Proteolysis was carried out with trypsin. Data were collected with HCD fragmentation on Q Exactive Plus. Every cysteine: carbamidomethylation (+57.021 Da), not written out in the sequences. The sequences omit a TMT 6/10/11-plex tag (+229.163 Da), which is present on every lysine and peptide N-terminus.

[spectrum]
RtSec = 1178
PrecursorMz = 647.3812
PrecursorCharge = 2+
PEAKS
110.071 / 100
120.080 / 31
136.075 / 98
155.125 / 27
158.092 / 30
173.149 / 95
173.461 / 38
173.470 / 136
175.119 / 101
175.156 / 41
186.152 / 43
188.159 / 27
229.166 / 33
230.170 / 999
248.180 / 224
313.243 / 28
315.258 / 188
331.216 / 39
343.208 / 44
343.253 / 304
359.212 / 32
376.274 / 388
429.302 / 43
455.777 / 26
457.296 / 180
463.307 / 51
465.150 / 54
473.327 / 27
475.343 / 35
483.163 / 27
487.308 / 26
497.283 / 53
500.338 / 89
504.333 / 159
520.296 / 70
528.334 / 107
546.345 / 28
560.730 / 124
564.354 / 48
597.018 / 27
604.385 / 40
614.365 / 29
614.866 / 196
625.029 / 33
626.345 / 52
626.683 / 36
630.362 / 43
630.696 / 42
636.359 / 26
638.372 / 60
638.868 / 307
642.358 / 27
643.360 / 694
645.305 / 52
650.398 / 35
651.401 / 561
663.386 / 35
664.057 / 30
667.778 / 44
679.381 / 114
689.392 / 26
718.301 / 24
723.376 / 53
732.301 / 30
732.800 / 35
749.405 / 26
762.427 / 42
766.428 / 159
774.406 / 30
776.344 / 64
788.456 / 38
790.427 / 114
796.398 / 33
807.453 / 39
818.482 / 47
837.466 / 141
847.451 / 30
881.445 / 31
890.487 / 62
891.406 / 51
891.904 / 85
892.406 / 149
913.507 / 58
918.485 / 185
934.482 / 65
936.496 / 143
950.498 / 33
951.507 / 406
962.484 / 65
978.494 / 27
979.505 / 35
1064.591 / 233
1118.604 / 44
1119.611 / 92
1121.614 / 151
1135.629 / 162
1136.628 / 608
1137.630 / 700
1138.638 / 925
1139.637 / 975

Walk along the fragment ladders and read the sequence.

Given a precursor m/z of 647.3812 and a charge of 2+, the neutral mass equals 1292.748 Da.

Reading the y ions from the C-terminus, with water plus a proton (19.018) as the start:
y1 376.274: +357.256 = K(+229.16)
y2 504.333: +128.059 = Q
y3 651.401: +147.068 = F
y4 766.428: +115.027 = D
y5 837.466: +71.038 = A
y6 951.507: +114.041 = N
Beyond the last y ion, up to the whole peptide (MH+): 342.25 = L/I with the terminal +229.16

From a start of one proton (1.007), the b ions read from the N-terminal end:
b1 343.253: +342.246 = L/I with the terminal +229.16
b2 457.296: +114.043 = N
b3 528.334: +71.038 = A
b4 643.360: +115.026 = D
b5 790.427: +147.067 = F
b6 918.485: +128.058 = Q
From the last b ion to the whole peptide (MH+, less water): 357.26 = K(+229.16)

matched_peptide = LNADFQK; calculated_mass = 1292.749 Da. The masses do not tell L from I, so that choice is not read from the ladders.

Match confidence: 99%
Fragment assignments:
immonium F: 120.080
cleaved tag: 230.170
a1: 315.258
b1: 343.253
y1: 376.274
a2: 429.302
b2: 457.296
y2-17: 487.308
a3: 500.338
y2: 504.333
b3: 528.334
parent-18^2: 638.372
parent-17^2: 638.868
b4: 643.360
y3: 651.401
y4-17: 749.405
y4: 766.428
b5: 790.427
y5: 837.466
a6: 890.487
b6: 918.485
y6-17: 934.482
y6: 951.507